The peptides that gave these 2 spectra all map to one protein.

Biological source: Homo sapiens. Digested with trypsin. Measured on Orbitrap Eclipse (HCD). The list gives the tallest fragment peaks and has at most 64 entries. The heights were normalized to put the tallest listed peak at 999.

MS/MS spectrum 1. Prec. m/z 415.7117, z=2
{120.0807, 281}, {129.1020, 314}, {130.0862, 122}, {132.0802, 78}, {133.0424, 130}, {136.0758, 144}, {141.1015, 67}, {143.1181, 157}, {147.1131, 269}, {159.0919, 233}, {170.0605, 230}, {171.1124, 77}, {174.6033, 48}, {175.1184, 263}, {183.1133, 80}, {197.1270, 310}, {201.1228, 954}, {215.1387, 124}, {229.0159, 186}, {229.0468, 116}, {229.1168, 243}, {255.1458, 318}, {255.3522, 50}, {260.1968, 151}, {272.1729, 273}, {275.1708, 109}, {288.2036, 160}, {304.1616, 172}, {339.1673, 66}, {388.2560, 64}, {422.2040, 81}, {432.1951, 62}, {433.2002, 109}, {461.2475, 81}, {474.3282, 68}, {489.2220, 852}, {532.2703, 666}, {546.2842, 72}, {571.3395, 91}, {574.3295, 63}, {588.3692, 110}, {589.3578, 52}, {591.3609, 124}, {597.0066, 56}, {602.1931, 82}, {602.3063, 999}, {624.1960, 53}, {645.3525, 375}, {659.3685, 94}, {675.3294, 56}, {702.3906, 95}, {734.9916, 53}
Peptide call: DLLGC(cam)PR
ID confidence: 98%
Fragment annotation:
{120.0807, 281} ?, {129.1020, 314} ?, {130.0862, 122} ?, {132.0802, 78} ?, {133.0424, 130} imm(C(cam)), {136.0758, 144} ?, {141.1015, 67} ?, {143.1181, 157} ?, {147.1131, 269} ?, {159.0919, 233} ?, {170.0605, 230} ?, {171.1124, 77} ?, {174.6033, 48} ?, {175.1184, 263} y1, {183.1133, 80} ?, {197.1270, 310} ?, {201.1228, 954} a2, {215.1387, 124} ?, {229.0159, 186} ?, {229.0468, 116} ?, {229.1168, 243} b2, {255.1458, 318} y2-NH3, {255.3522, 50} ?, {260.1968, 151} ?, {272.1729, 273} y2, {275.1708, 109} ?, {288.2036, 160} ?, {304.1616, 172} ?, {339.1673, 66} ?, {388.2560, 64} ?, {422.2040, 81} ?, {432.1951, 62} y3, {433.2002, 109} ?, {461.2475, 81} ?, {474.3282, 68} ?, {489.2220, 852} y4, {532.2703, 666} ?, {546.2842, 72} ?, {571.3395, 91} ?, {574.3295, 63} ?, {588.3692, 110} ?, {589.3578, 52} ?, {591.3609, 124} ?, {597.0066, 56} ?, {602.1931, 82} ?, {602.3063, 999} y5, {624.1960, 53} ?, {645.3525, 375} ?, {659.3685, 94} ?, {675.3294, 56} ?, {702.3906, 95} ?, {734.9916, 53} ?

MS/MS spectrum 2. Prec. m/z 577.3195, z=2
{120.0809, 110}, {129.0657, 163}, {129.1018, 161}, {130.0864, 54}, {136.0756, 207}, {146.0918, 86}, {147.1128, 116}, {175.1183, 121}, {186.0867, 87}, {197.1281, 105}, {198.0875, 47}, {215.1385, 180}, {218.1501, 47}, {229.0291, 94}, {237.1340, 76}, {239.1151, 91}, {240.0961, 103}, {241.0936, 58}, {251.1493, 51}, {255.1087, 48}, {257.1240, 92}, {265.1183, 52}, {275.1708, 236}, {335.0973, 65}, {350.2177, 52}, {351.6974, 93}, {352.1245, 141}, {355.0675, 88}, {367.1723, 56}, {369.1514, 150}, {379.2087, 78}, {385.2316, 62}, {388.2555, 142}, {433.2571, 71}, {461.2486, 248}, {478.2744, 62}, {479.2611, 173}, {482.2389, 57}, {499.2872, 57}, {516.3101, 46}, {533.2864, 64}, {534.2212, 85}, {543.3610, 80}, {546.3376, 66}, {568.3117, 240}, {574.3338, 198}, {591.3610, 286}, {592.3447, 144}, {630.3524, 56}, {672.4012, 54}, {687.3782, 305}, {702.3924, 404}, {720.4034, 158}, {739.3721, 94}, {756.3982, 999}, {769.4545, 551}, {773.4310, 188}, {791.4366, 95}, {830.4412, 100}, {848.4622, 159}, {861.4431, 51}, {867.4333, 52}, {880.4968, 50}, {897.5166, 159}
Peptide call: QQQPEAALLR
ID confidence: 99%
Fragment annotation:
{120.0809, 110} ?, {129.0657, 163} ?, {129.1018, 161} ?, {130.0864, 54} ?, {136.0756, 207} ?, {146.0918, 86} ?, {147.1128, 116} ?, {175.1183, 121} y1, {186.0867, 87} ?, {197.1281, 105} ?, {198.0875, 47} ?, {215.1385, 180} ?, {218.1501, 47} ?, {229.0291, 94} ?, {237.1340, 76} ?, {239.1151, 91} b2-H2O, {240.0961, 103} b2-NH3, {241.0936, 58} ?, {251.1493, 51} ?, {255.1087, 48} ?, {257.1240, 92} b2, {265.1183, 52} ?, {275.1708, 236} ?, {335.0973, 65} ?, {350.2177, 52} ?, {351.6974, 93} ?, {352.1245, 141} ?, {355.0675, 88} ?, {367.1723, 56} b3-H2O, {369.1514, 150} ?, {379.2087, 78} ?, {385.2316, 62} y7^2, {388.2555, 142} ?, {433.2571, 71} ?, {461.2486, 248} ?, {478.2744, 62} ?, {479.2611, 173} ?, {482.2389, 57} b4, {499.2872, 57} ?, {516.3101, 46} ?, {533.2864, 64} ?, {534.2212, 85} ?, {543.3610, 80} y5, {546.3376, 66} ?, {568.3117, 240} p-H2O^2, {574.3338, 198} ?, {591.3610, 286} ?, {592.3447, 144} ?, {630.3524, 56} ?, {672.4012, 54} y6, {687.3782, 305} ?, {702.3924, 404} ?, {720.4034, 158} ?, {739.3721, 94} ?, {756.3982, 999} ?, {769.4545, 551} y7, {773.4310, 188} ?, {791.4366, 95} ?, {830.4412, 100} ?, {848.4622, 159} ?, {861.4431, 51} ?, {867.4333, 52} ?, {880.4968, 50} y8-NH3, {897.5166, 159} y8

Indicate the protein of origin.
LON peptidase N-terminal domain and RING finger protein 2 (LONRF2, Q1L5Z9).

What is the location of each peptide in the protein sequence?
DLLGCPR (139-145), QQQPEAALLR (210-219).

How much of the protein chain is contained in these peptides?
Of 754 residues, they cover 17 (2%).